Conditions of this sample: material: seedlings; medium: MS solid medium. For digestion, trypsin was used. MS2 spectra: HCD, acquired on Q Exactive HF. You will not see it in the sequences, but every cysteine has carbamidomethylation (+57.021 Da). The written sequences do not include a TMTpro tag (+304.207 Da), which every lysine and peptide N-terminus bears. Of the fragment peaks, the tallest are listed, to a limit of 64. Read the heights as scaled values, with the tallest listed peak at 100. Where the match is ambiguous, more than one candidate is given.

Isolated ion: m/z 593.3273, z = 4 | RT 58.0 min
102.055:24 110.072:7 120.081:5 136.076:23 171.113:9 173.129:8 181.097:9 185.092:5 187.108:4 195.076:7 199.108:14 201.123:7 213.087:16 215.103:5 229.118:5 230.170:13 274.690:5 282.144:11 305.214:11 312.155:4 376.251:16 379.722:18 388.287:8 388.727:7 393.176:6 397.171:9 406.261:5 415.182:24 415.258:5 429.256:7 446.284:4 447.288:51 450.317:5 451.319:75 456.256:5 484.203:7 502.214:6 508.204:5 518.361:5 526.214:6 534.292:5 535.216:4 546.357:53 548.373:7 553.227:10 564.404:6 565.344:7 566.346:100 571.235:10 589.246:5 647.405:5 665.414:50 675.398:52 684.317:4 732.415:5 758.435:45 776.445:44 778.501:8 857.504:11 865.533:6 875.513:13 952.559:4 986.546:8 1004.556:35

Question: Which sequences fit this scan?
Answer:
#1 AAVETVEPTTDSSIVDK (confident)

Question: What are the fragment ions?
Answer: {"y1 +K": 451.319, "y2 +D": 566.346, "y3 +V": 665.414, "y4 +I": 778.501, "y5 +S": 865.533, "y6 +S": 952.559, "y7^2+ +D": 534.292, "b1 +A": 376.251, "b2 +A": 447.288, "b3 +V": 546.357, "b4 +E": 675.398, "b5 +T": 776.445, "b6 +V": 875.513, "b7 +E": 1004.556, "y3-H2O": 647.405, "b5-H2O": 758.435, "b6-H2O": 857.504, "b7-H2O": 986.546, "a3": 518.361, "int AV": 171.113, "int TV-CO": 173.129, "int PT-H2O": 181.097, "int VD-CO": 187.108, "int PT": 199.108, "int TV": 201.123, "int VD": 215.103, "int VE": 229.118, "int PTTD": 415.182, "int PTTDS": 502.214, "int PTTDSS": 589.246, "imm(E)": 102.055, "intact tag": 305.214}

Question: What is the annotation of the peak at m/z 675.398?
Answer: The signal at m/z 675.398 is annotated b4: the first 4 residues (AAVE), charge 1+.